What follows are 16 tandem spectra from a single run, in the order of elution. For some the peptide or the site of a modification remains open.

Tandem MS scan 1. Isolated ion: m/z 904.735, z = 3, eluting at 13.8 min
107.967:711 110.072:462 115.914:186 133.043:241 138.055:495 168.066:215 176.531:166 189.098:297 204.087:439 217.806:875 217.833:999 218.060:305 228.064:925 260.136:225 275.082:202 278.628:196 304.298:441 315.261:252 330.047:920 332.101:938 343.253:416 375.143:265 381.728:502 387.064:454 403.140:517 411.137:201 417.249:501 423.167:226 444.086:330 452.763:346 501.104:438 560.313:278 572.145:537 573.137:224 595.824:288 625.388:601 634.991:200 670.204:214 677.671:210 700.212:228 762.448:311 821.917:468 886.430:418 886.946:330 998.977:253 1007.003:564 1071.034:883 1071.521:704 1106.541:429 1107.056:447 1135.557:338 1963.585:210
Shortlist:
- (+229.16)-IGPQHAATNASHGGNQGGQQAGGGC(+47.98)C(+57.02): very likely
PTMs: a TMT 6/10/11-plex tag on the N-terminus, trioxidation on C25 and carbamidomethylation on C26 | Chemical formula: C102[13C]4H167N38[15N]O41S2 | Matched intensity: 43% | Protein: Ras-related protein Rab-2A (Rab2a, P05712) | Position in protein: 187-212
Peaks accounted for:
| m/z | ion |
|---|---|
| 330.047 | y2 |
| 1071.034 | b20++ |
| 625.388 | b4 |
| 1007.003 | b19++ |
| 572.145 | y6 |
| 381.728 | b5++ |
| 417.249 | b6++ |
| 821.917 | b15++ |
| 110.072 | imm(H) |
| 387.064 | y3 |
| 501.104 | y5 |
| 1106.541 | b21++ |
| 343.253 | b1 |
| 452.763 | b7++ |
| 444.086 | y4 |
| 762.448 | b5 |
| 595.824 | b10++ |
| 560.313 | b9++ |
| 315.261 | a1 |
| 133.043 | imm(C(cam)) |
| 700.212 | y7 |

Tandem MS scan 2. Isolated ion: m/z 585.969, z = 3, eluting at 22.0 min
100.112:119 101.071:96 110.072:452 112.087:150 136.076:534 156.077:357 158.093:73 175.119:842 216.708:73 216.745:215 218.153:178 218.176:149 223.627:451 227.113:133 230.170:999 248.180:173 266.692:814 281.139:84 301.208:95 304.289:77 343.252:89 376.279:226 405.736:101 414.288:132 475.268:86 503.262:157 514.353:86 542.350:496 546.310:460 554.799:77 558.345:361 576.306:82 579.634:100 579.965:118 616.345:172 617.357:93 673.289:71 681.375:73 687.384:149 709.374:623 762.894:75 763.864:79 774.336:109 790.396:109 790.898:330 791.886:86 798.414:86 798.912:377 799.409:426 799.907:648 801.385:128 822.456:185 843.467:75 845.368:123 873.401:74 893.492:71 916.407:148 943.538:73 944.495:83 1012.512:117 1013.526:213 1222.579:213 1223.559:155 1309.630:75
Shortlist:
- (+229.16)-ASSAYLAATEDRDR at M+1: near certain
PTMs: a TMT 6/10/11-plex tag on the N-terminus | Chemical formula: C70[13C]4H120N21[15N]O27 | Matched intensity: 41% | Protein: TBC1 domain family member 2A (Tbc1d2, B5DFA1) | Position in protein: 347-360
Peaks accounted for:
| m/z | ion |
|---|---|
| 230.170 | tag ion |
| 175.119 | y1 |
| 709.374 | b5 |
| 136.076 | imm(Y) |
| 546.310 | b4 |
| 223.627 | y3++ |
| 790.898 | b13++ |
| 822.456 | b6 |
| 112.087 | imm(R-NH3) |
| 916.407 | y8-NH3 |
| 845.368 | y7-NH3 |
| 579.965 | prec-NH3+++ |
| 774.336 | y6-NH3 |
| 579.634 | prec-H2O+++ |
| 301.208 | b1 |
| 475.268 | b3 |
| 281.139 | y4++ |
| 681.375 | a5 |
| 158.093 | y1-NH3 |
| 893.492 | b7 |
| 673.289 | y5-NH3 |

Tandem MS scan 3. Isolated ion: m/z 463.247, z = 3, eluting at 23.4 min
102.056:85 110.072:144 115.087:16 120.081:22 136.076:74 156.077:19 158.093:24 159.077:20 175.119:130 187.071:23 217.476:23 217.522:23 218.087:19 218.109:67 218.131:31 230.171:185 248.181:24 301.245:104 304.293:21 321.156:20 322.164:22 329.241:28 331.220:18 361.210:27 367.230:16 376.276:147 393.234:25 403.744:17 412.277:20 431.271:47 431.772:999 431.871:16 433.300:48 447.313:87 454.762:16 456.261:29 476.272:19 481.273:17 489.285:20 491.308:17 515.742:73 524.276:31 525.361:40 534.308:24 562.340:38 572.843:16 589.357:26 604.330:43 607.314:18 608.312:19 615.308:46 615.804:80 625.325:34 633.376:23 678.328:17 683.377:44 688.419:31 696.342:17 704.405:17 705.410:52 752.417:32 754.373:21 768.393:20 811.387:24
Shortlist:
- (+229.16)-MYTEGEAK(+229.16) at M+1: very likely
PTMs: a TMT 6/10/11-plex tag on the N-terminus and a TMT 6/10/11-plex tag on K8 | Chemical formula: C55[13C]8H101N11[15N]2O19S | Matched intensity: 22% | Protein: Acylphosphatase-2 (Acyp2, P35745) | Position in protein: 23-30
Peaks accounted for:
| m/z | ion |
|---|---|
| 230.171 | tag ion |
| 376.276 | y1 |
| 447.313 | y2 |
| 102.056 | imm(E) |
| 136.076 | imm(Y) |
| 625.325 | b3 |
| 524.276 | b2 |
| 361.210 | b1 |
| 811.387 | b5 |
| 633.376 | y4 |
| 754.373 | b4 |
| 608.312 | b3-H2O M+1 |
| 607.314 | b3-H2O |

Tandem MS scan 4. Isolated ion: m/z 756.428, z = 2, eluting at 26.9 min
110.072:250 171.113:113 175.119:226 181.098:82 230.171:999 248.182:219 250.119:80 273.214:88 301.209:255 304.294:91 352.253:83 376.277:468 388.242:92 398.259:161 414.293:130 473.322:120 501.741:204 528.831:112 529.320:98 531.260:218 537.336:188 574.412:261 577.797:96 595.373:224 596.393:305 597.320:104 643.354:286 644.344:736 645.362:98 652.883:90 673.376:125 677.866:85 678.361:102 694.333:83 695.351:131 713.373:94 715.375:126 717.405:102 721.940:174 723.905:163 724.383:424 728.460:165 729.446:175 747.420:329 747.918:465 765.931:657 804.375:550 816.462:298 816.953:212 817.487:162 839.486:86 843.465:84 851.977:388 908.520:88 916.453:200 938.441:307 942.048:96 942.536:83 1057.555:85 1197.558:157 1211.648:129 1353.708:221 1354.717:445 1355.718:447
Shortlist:
- (+229.16)-ASGVEGADVVK(+229.16), carrying a sodium ion in place of a proton (+21.982 Da) at an undetermined site: very likely
Protein: Hexokinase-1 (Hk1, P05708) | Position in protein: 177-187
Peaks accounted for:
| m/z | ion |
|---|---|
| 230.171 | tag ion |
| 376.277 | y1 |
| 747.918 | prec-NH3++ |
| 747.420 | prec-H2O++ |
| 938.441 | b8 |
| 574.412 | y3 |
| 301.209 | b1 |
| 817.487 | y6 |
| 695.351 | b5 |
| 1211.648 | y10 |
| 597.320 | y10-H2O++ |
| 388.242 | b2 |
| 273.214 | a1 |

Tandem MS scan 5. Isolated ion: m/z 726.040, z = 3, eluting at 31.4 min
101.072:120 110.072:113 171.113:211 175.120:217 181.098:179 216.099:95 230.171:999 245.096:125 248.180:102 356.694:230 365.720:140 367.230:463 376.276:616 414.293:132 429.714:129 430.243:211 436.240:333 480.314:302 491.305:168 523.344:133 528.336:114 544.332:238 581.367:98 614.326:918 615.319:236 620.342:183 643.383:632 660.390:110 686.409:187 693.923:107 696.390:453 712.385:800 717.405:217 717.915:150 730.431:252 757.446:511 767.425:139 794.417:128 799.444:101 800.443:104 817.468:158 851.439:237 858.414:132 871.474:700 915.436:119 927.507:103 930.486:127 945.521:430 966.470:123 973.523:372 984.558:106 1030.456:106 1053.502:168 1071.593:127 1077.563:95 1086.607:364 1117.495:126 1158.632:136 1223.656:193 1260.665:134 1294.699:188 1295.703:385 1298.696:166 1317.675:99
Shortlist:
- (+229.16)-INSVSSQLSDGPM(+15.99)PSPSAR at M+1: likely
- (+229.16)-INSVSSQLSDGP(+15.99)MPSPSAR at M+1: long shot
Protein: Receptor-type tyrosine-protein phosphatase N2 (Ptprn2, Q63475) | Position in protein: 679-697
Peaks accounted for (best match):
| m/z | ion |
|---|---|
| 230.171 | tag ion |
| 614.326 | y6 |
| 945.521 | b7 |
| 730.431 | b5 |
| 544.332 | b3 |
| 851.439 | y9-CH4SO |
| 175.120 | y1 |
| 430.243 | y4 |
| 1053.502 | y11-CH4SO |
| 817.468 | b6 |
| 1260.665 | b10 |
| 858.414 | y8 |
| 429.714 | y8++ |
| 794.417 | y8-CH4SO |
| 1117.495 | y11 |
| 966.470 | y10-CH4SO |
| 101.072 | imm(Q) |
| 915.436 | y9 |
| 1030.456 | y10 |
| 800.443 | b6-NH3 |
| 927.507 | b7-H2O |
| 799.444 | b6-H2O |
| 1317.675 | b11 |

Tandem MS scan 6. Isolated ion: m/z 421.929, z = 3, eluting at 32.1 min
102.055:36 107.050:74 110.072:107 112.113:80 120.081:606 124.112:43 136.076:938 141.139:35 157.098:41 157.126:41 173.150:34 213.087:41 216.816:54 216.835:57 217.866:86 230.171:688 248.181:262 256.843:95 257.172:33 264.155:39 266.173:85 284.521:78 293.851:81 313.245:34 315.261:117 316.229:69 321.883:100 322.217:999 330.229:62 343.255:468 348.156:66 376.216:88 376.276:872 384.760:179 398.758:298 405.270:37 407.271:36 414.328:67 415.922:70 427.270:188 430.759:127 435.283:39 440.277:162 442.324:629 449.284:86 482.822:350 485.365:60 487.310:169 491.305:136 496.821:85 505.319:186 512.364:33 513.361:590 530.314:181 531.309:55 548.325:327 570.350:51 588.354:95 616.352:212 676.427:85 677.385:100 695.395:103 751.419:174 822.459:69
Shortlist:
- (+229.16)-IVAYT(-18.01)EK(+229.16): very likely
PTMs: a TMT 6/10/11-plex tag on the N-terminus, dehydration on T5 and a TMT 6/10/11-plex tag on K7 | Chemical formula: C54[13C]8H100N10[15N]2O15 | Matched intensity: 48% | Protein: Protein disulfide-isomerase A3 (Pdia3, P11598) | Position in protein: 219-225
Peaks accounted for:
| m/z | ion |
|---|---|
| 136.076 | imm(Y) |
| 376.276 | y1 |
| 230.171 | tag ion |
| 442.324 | b2 |
| 513.361 | b3 |
| 343.255 | b1 |
| 505.319 | y2 |
| 751.419 | y4 |
| 487.310 | y2-H2O |
| 315.261 | a1 |
| 588.354 | y3 |
| 376.216 | y4++ |
| 676.427 | b4 |
| 415.922 | prec-H2O+++ |
| 822.459 | y5 |
| 414.328 | a2 |
| 485.365 | a3 |
| 570.350 | y3-H2O |
| 213.087 | internal-T(-18.01)E |
| 102.055 | imm(E) |

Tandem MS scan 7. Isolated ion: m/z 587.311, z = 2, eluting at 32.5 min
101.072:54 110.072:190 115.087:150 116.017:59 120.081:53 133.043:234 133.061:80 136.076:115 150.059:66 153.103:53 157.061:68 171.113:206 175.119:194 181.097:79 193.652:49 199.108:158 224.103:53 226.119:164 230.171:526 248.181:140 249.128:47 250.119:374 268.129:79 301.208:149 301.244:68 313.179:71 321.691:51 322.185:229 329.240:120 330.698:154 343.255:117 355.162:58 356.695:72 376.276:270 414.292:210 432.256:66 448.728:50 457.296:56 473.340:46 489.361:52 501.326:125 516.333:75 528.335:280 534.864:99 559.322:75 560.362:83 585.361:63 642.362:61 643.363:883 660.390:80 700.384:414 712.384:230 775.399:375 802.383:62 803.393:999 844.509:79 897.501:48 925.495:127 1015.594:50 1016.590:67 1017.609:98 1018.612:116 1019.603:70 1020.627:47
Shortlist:
- (+229.16)-INQDPQVM: likely
Peaks accounted for:
| m/z | ion |
|---|---|
| 230.171 | tag ion |
| 700.384 | b4 |
| 925.495 | b6 |
| 343.255 | b1 |
| 150.059 | y1 |
| 585.361 | b3 |
| 457.296 | b2 |
| 101.072 | imm(Q) |
| 897.501 | a6 |
| 249.128 | y2 |

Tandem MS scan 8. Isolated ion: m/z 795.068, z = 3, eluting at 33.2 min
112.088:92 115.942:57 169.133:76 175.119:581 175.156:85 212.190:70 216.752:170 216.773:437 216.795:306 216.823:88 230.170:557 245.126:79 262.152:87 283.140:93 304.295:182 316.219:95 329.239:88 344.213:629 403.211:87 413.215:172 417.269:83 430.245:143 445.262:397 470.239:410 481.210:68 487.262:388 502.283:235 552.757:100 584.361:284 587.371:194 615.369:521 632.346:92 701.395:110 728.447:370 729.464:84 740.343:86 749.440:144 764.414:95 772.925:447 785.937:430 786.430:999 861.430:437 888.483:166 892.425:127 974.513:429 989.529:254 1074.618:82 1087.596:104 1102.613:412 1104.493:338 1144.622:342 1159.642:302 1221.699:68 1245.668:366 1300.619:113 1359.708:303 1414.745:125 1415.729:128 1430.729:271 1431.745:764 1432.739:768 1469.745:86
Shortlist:
- (+229.16)-VPSAPGQESPVPDTESTAPMR at M+1: likely
Peaks accounted for:
| m/z | ion |
|---|---|
| 175.119 | y1 |
| 230.170 | tag ion |
| 1104.493 | y10 |
| 584.361 | b4 |
| 892.425 | y8 |
| 1300.619 | y12 |
| 552.757 | y10++ |
| 112.088 | imm(R-NH3) |
| 329.239 | b1 |
| 403.211 | y3 |

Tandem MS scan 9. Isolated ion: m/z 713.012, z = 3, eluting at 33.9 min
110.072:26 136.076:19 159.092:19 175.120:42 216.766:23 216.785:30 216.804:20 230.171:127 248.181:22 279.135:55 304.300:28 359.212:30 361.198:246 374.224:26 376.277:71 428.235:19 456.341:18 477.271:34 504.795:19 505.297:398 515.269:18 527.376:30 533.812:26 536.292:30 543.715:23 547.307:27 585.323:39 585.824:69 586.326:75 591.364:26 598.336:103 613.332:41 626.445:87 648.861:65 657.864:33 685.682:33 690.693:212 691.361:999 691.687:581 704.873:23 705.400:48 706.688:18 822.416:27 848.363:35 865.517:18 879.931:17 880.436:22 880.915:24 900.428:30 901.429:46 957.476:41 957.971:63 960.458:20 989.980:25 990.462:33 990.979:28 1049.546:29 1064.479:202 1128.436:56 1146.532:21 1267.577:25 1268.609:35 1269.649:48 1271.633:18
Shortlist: unassigned

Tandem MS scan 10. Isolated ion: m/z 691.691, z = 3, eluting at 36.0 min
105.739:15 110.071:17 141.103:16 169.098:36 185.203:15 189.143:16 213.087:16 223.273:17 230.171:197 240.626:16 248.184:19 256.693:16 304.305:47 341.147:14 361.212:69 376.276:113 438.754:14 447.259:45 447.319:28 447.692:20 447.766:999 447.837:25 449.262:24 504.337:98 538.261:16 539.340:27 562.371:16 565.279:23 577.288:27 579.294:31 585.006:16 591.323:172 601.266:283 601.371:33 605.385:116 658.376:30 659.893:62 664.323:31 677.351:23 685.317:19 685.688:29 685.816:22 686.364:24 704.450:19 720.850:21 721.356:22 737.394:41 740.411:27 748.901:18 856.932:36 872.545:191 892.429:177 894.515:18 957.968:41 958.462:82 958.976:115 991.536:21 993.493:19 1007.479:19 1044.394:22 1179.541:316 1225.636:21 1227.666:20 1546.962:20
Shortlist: no confident match

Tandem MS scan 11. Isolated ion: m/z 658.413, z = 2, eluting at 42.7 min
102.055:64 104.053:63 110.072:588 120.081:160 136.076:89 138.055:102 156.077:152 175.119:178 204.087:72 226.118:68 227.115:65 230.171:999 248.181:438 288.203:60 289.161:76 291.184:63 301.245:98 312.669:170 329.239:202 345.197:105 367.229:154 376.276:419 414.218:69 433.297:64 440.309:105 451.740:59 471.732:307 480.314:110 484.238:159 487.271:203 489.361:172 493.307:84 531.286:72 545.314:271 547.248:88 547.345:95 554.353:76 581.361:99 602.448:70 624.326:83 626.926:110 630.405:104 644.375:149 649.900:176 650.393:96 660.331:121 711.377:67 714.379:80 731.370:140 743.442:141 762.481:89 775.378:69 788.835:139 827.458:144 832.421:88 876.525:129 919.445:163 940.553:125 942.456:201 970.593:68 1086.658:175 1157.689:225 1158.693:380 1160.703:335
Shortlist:
- (+229.16)-PLNC(+57.02)IIK(+229.16): very likely
PTMs: a TMT 6/10/11-plex tag on the N-terminus, carbamidomethylation on C4 and a TMT 6/10/11-plex tag on K7 | Chemical formula: C54[13C]8H108N12[15N]2O14S | Matched intensity: 26%
Peaks accounted for:
| m/z | ion |
|---|---|
| 230.171 | tag ion |
| 376.276 | y1 |
| 649.900 | prec-NH3++ |
| 489.361 | y2 |
| 827.458 | b5 |
| 876.525 | y5 |
| 940.553 | b6 |
| 440.309 | b2 |
| 762.481 | y4 |
| 714.379 | b4 |
| 554.353 | b3 |
| 602.448 | y3 |

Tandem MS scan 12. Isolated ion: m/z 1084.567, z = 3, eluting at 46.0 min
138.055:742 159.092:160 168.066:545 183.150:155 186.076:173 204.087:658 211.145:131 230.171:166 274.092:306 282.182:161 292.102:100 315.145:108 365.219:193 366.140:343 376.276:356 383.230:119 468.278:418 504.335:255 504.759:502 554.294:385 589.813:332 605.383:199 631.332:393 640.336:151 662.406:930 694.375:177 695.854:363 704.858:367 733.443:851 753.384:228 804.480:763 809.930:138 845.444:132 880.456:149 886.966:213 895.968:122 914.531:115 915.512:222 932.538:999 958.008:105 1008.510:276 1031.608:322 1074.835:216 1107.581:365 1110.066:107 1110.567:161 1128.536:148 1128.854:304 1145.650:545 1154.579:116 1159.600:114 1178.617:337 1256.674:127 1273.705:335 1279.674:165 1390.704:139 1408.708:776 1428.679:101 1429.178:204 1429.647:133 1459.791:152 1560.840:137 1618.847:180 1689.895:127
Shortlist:
- (+229.16)-THPEWQVATEPIATWQNVQAAGTQK(+229.16) at M+2: very likely
PTMs: a TMT 6/10/11-plex tag on the N-terminus and a TMT 6/10/11-plex tag on K25 | Chemical formula: C140[13C]8H227N37[15N]2O43 | Matched intensity: 76%
Peaks accounted for:
| m/z | ion |
|---|---|
| 932.538 | y7 |
| 662.406 | y4 |
| 733.443 | y5 |
| 1408.708 | b10 |
| 804.480 | y6 |
| 1145.650 | y9 |
| 504.759 | b6++ |
| 468.278 | b2 |
| 631.332 | b9-H2O++ |
| 554.294 | b7++ |
| 704.858 | b10++ |
| 1107.581 | b7 |
| 695.854 | b10-H2O++ |
| 376.276 | y1 |
| 1178.617 | b8 |
| 1273.705 | y10 |
| 589.813 | b8++ |
| 1031.608 | y8 |
| 1008.510 | b6 |
| 504.335 | y2 |
| 753.384 | b11++ |
| 915.512 | y7-NH3 |
| 886.966 | b14-H2O++ |
| 605.383 | y3 |
| 1618.847 | b12 |
| 694.375 | b4 |
| 230.171 | tag ion |
| 1279.674 | b9 |
| 282.182 | internal-PIA |
| 1110.567 | b17++ M+1 |
| 159.092 | imm(W) |
| 183.150 | internal-PI-CO |
| 1459.791 | y11 |
| 640.336 | b9++ |
| 880.456 | b5 |
| 1390.704 | b10-H2O |
| 809.930 | b12++ |
| 1560.840 | y12 |
| 845.444 | b13++ |
| 211.145 | internal-PI |
| 1256.674 | y10-NH3 |
| 1689.895 | b13 |
| 895.968 | b14++ |
| 383.230 | internal-PIAT |
| 914.531 | y7-H2O |
| 1159.600 | b18++ |
| 315.145 | internal-WQ |
| 1110.066 | b17++ |

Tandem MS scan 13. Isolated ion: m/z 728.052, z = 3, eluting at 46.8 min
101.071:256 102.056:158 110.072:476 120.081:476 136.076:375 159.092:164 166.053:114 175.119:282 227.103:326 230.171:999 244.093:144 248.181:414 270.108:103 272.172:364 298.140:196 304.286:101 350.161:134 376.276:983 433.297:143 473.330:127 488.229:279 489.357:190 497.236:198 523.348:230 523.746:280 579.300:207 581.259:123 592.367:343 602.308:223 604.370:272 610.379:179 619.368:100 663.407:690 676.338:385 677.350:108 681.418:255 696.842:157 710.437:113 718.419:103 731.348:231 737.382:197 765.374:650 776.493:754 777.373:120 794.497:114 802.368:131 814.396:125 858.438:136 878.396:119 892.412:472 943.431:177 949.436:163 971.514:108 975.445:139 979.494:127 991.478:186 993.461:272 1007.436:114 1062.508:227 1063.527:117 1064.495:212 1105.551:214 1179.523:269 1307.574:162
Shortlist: no reliable match

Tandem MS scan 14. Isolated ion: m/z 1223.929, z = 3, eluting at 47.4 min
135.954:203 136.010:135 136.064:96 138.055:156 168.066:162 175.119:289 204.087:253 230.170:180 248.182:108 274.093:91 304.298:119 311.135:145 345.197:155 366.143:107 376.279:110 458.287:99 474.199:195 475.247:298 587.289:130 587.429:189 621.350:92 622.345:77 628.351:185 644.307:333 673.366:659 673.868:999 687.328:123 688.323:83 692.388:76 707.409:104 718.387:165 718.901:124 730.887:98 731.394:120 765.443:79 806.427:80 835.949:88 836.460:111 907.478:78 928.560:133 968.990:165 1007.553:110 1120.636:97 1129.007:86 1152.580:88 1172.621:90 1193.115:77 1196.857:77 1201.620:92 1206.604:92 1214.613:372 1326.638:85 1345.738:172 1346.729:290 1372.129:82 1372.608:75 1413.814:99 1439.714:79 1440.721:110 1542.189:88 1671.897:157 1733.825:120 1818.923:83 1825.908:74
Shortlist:
- (+229.16)-K(+229.16)PEDWDEEMDGEWEPPVIQNPEYK(+229.16) with a sodium ion in place of a proton (+21.982 Da); the site is not settled: toss-up
Peaks accounted for:
| m/z | ion |
|---|---|
| 587.429 | b1 |
| 230.170 | tag ion |
| 968.990 | y14++ |
| 928.560 | b4 |
| 1733.825 | b10 |
| 1007.553 | y6 |
| 376.279 | y1 |
| 707.409 | y10++ |
| 1413.814 | y10 |
| 1120.636 | y7 |
| 1542.189 | y23++ |
| 1129.007 | b14++ |
| 765.443 | y4 |

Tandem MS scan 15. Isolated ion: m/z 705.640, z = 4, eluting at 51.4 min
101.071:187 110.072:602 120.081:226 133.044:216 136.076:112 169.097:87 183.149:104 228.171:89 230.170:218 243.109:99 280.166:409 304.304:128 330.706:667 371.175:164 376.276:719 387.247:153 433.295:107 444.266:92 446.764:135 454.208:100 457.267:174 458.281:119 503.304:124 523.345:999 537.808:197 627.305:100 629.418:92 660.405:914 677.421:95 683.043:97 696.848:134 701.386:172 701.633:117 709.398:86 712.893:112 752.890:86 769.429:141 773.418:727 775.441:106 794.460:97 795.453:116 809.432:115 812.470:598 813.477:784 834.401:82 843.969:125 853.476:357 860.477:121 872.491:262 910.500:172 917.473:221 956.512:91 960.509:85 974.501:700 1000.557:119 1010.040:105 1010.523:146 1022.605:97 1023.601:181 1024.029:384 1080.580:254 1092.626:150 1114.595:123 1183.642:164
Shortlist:
- (+229.16)-VELSDVQNPAISISENVLHFK(+229.16) with a sodium ion in place of a proton (+21.982 Da); the site is not settled: very likely
Protein: Very-long-chain (3R)-3-hydroxyacyl-CoA dehydratase (Hacd3, A6J5D7) | Position in protein: 23-43
Peaks accounted for:
| m/z | ion |
|---|---|
| 523.345 | y2 |
| 660.405 | y3 |
| 773.418 | b5 |
| 376.276 | y1 |
| 330.706 | y3++ |
| 110.072 | imm(H) |
| 853.476 | y13++ |
| 872.491 | b6 |
| 120.081 | imm(F) |
| 230.170 | tag ion |
| 101.071 | imm(Q) |
| 701.386 | prec-NH3++++ |
| 910.500 | y14++ |
| 387.247 | y4++ |
| 769.429 | y11++ |
| 1114.595 | b8 |
| 1000.557 | b7 |
| 458.281 | b2 |
| 701.633 | prec-NH3++++ M+1 |
| 712.893 | y10++ |
| 243.109 | internal-QN |
| 683.043 | y16+++ |
| 169.097 | internal-PA |

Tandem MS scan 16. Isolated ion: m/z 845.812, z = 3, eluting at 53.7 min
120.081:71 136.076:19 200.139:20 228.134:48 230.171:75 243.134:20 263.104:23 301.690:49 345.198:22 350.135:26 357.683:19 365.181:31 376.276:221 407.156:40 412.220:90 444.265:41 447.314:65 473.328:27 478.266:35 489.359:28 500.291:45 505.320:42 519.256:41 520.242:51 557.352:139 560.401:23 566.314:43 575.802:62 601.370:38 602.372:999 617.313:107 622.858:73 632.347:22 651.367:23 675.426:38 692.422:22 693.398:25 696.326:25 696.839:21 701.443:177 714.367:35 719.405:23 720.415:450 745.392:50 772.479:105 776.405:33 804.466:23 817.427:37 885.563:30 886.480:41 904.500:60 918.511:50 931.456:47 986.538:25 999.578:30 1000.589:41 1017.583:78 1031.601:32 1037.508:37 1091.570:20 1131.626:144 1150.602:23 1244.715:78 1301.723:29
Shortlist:
- (+229.16)-DVLYPSLNIGSFDLAVPEK(+229.16): near certain
PTMs: a TMT 6/10/11-plex tag on the N-terminus and a TMT 6/10/11-plex tag on K19 | Chemical formula: C112[13C]8H189N23[15N]2O34 | Matched intensity: 70% | Protein: Alpha-1,3/1,6-mannosyltransferase ALG2 (Alg2, A6KJG8) | Position in protein: 197-215
Peaks accounted for:
| m/z | ion |
|---|---|
| 602.372 | y3 |
| 720.415 | b4 |
| 376.276 | y1 |
| 701.443 | y4 |
| 1131.626 | b8 |
| 557.352 | b3 |
| 772.479 | y5 |
| 412.220 | internal-PSLN |
| 1017.583 | b7 |
| 1244.715 | b9 |
| 230.171 | tag ion |
| 120.081 | imm(F) |
| 904.500 | b6 |
| 301.690 | y3++ |
| 228.134 | internal-LN |
| 505.320 | y2 |
| 1000.589 | y7 |
| 444.265 | b2 |
| 407.156 | internal-GSFD |
| 885.563 | y6 |
| 999.578 | b7-H2O |
| 1301.723 | b10 |
| 350.135 | internal-SFD |
| 263.104 | internal-FD |
| 345.198 | b1 |
| 692.422 | a4 |
| 200.139 | internal-LN-CO |
| 136.076 | imm(Y) |

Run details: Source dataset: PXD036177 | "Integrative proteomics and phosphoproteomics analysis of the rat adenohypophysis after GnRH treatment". The analysed material came from Rattus norvegicus. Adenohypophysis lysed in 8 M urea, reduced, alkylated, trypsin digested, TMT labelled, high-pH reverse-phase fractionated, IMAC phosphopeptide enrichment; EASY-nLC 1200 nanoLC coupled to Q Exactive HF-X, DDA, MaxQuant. Conditions of this sample: material: adenohypophysis; multiplexed conditions: negative control and GnRH (gonadorelin) treated. The proteins underwent trypsin digestion. Dissociation method: HCD.